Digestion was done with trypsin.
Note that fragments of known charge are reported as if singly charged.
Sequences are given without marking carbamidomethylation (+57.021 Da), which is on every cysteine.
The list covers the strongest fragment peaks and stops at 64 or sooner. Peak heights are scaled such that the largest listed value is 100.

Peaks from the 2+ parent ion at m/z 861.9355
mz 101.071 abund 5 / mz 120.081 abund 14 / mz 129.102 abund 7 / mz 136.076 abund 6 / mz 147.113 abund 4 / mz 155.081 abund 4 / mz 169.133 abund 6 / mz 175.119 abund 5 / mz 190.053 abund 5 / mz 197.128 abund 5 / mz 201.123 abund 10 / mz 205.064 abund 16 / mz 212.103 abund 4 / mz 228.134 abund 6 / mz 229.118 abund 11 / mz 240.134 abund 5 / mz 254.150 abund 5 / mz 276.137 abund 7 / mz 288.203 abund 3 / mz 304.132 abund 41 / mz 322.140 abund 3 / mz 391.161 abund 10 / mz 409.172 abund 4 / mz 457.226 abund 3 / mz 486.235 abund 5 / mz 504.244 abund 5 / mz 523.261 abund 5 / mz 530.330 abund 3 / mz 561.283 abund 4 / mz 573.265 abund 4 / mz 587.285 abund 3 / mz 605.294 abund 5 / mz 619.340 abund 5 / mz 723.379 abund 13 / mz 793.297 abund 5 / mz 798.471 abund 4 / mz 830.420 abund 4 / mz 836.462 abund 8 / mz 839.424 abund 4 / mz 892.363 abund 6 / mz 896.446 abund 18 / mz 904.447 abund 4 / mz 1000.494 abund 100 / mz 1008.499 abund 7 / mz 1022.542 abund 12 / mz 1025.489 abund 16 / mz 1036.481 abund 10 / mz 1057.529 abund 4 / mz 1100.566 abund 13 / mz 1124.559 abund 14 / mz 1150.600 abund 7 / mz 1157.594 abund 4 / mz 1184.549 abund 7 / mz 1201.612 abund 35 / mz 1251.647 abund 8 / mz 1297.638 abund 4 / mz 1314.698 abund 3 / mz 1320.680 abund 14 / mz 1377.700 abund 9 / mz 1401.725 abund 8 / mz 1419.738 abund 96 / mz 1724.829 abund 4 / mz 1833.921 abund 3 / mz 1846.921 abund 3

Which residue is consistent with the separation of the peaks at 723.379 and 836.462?
For a gap of 113.083, the match is leucine or isoleucine (L/I), with residue mass 113.084.

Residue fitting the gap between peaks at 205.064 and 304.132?
Here the gap is 99.068, a match for valine (V) with its residue mass of 99.068.

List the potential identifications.
M[+15.9949]GVPATQWISIYNAR
Conf.: high, 99%

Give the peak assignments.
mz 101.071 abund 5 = Q immonium / mz 120.081 abund 14 = ? / mz 129.102 abund 7 = ? / mz 136.076 abund 6 = Y immonium / mz 147.113 abund 4 = ? / mz 155.081 abund 4 = ? / mz 169.133 abund 6 = internal VP-CO / mz 175.119 abund 5 = y1 / mz 190.053 abund 5 = ? / mz 197.128 abund 5 = internal VP / mz 201.123 abund 10 = internal IS / mz 205.064 abund 16 = b2 / mz 212.103 abund 4 = ? / mz 228.134 abund 6 = ? / mz 229.118 abund 11 = ? / mz 240.134 abund 5 = b3-CH4SO / mz 254.150 abund 5 = internal GVP / mz 276.137 abund 7 = a3 / mz 288.203 abund 3 = ? / mz 304.132 abund 41 = b3 / mz 322.140 abund 3 = ? / mz 391.161 abund 10 = ? / mz 409.172 abund 4 = ? / mz 457.226 abund 3 = ? / mz 486.235 abund 5 = ? / mz 504.244 abund 5 = ? / mz 523.261 abund 5 = y4 / mz 530.330 abund 3 = ? / mz 561.283 abund 4 = ? / mz 573.265 abund 4 = b6 / mz 587.285 abund 3 = ? / mz 605.294 abund 5 = ? / mz 619.340 abund 5 = ? / mz 723.379 abund 13 = y6 / mz 793.297 abund 5 = ? / mz 798.471 abund 4 = ? / mz 830.420 abund 4 = ? / mz 836.462 abund 8 = y7 / mz 839.424 abund 4 = ? / mz 892.363 abund 6 = ? / mz 896.446 abund 18 = ? / mz 904.447 abund 4 = ? / mz 1000.494 abund 100 = b9 / mz 1008.499 abund 7 = ? / mz 1022.542 abund 12 = y8 / mz 1025.489 abund 16 = ? / mz 1036.481 abund 10 = ? / mz 1057.529 abund 4 = ? / mz 1100.566 abund 13 = ? / mz 1124.559 abund 14 = ? / mz 1150.600 abund 7 = y9 / mz 1157.594 abund 4 = ? / mz 1184.549 abund 7 = ? / mz 1201.612 abund 35 = ? / mz 1251.647 abund 8 = y10 / mz 1297.638 abund 4 = ? / mz 1314.698 abund 3 = ? / mz 1320.680 abund 14 = ? / mz 1377.700 abund 9 = ? / mz 1401.725 abund 8 = y12-H2O / mz 1419.738 abund 96 = y12 / mz 1724.829 abund 4 = ? / mz 1833.921 abund 3 = ? / mz 1846.921 abund 3 = ?